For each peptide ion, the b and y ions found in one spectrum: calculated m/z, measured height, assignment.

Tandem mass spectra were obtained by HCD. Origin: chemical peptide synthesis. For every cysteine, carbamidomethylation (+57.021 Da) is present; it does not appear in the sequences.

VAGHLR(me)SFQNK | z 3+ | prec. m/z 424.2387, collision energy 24
147.113 1 y1
171.113 7 b2
261.156 2 y2
397.219 1 y6++
453.761 4 y7++
505.780 1 b9++
522.291 6 y8++
550.802 73 y9++
562.802 2 b10++
586.320 100 y10++

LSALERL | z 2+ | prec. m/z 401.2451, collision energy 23
132.102 5 y1
201.123 37 b2
272.160 5 b3
288.203 4 y2
301.187 5 y5++
335.698 2 b6++
344.703 3 y6++
417.246 17 y3
530.330 27 y4
601.367 100 y5
670.388 8 b6
688.399 89 y6

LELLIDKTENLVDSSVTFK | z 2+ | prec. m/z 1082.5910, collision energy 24
356.218 100 b3
395.229 100 y3
469.302 100 b4
668.361 100 y6
783.388 50 y7
961.528 100 y17++
1339.674 100 y12
1582.796 100 y14

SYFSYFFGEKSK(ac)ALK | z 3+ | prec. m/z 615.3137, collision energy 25
147.113 2 y1
251.103 16 b2
260.197 2 y2
398.171 3 b3
451.769 2 y8++
525.303 4 y9++
598.837 6 y10++
680.369 11 y11++
723.885 34 y12++
797.419 100 y13++
878.951 3 y14++
902.531 4 y8
1049.599 3 y9

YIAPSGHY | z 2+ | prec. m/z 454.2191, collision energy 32
182.081 16 y1
277.155 47 b2
280.627 24 y5++
316.145 2 y6++
319.140 45 y2
348.192 4 b3
376.162 24 y3
463.194 26 y4
560.246 79 y5
631.283 100 y6
744.367 6 y7

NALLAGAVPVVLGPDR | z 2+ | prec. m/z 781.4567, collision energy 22
175.119 1 y1
186.087 7 b2
299.171 56 b3
387.199 2 y3
412.255 40 b4
444.220 13 y4
483.293 32 b5
540.314 8 b6
557.304 7 y5
611.351 25 b7
632.375 4 y13++
656.373 4 y6
688.917 6 y14++
710.420 47 b8
852.494 100 y8
906.541 1 b10
951.562 28 y9
1005.609 2 b11
1022.599 12 y10
1079.621 59 y11
1118.693 3 b12
1150.658 47 y12
1263.742 19 y13

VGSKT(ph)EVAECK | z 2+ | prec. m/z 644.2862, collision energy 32
147.113 23 y1
157.097 10 b2
244.129 4 b3
307.143 100 y2
372.224 30 b4
436.186 22 y3
507.223 54 y4
522.725 17 y8++
566.241 29 y9++
594.752 56 y10++
606.292 27 y5
682.281 10 b6
735.334 41 y6
781.349 15 b7
852.386 8 b8
916.348 8 y7
981.429 15 b9
1044.443 5 y8
1131.475 5 y9
1141.459 6 b10
1188.497 8 y10

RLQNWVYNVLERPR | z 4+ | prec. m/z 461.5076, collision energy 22
270.192 2 b2
349.530 3 y8+++
349.690 8 b5++
382.552 1 y9+++
385.238 2 y6++
398.251 5 b3
442.259 6 y7++
512.294 18 b4
523.791 100 y8++
573.325 45 y9++
666.365 4 y10++
698.373 12 b5
723.386 1 y11++
797.442 1 b6

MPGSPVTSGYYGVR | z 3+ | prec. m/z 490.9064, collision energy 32
175.119 20 y1
229.101 5 b2
247.640 7 y4++
274.187 6 y2
331.209 64 y3
373.154 26 b4
470.207 26 b5
494.272 100 y4
549.783 4 y10++
569.275 16 b6
657.336 39 y5
670.323 8 b7
714.357 19 y6
801.389 22 y7
814.376 5 b9
902.437 36 y8
977.440 4 b10
1001.505 7 y9
1098.558 8 y10
1242.611 2 y12

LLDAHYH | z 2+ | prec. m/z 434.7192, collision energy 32
156.077 43 y1
227.175 17 b2
264.122 7 y4++
319.140 71 y2
321.635 10 y5++
342.202 7 b3
378.177 19 y6++
456.199 28 y3
527.236 37 y4
550.298 2 b5
642.263 100 y5
755.347 42 y6

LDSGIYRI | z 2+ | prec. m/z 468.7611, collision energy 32
132.102 4 y1
229.118 29 b2
282.679 2 y4++
288.203 4 y2
316.150 2 b3
373.172 3 b4
403.214 2 b7++
451.266 31 y3
564.350 11 y4
621.372 26 y5
708.404 100 y6
805.420 17 b7
823.431 58 y7

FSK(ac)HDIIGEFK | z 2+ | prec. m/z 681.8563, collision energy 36
147.113 59 y1
235.108 9 b2
294.181 100 y2
329.153 1 b5++
405.213 25 b3
479.753 31 y8++
480.245 56 y4
542.272 13 b4
564.806 16 y9++
593.329 31 y5
608.322 16 y10++
657.299 73 b5
706.413 27 y6
770.383 43 b6
821.440 45 y7
883.467 16 b7
940.489 15 b8
958.499 52 y8
1069.531 17 b9
1128.605 9 y9
1215.637 3 y10
1216.600 3 b10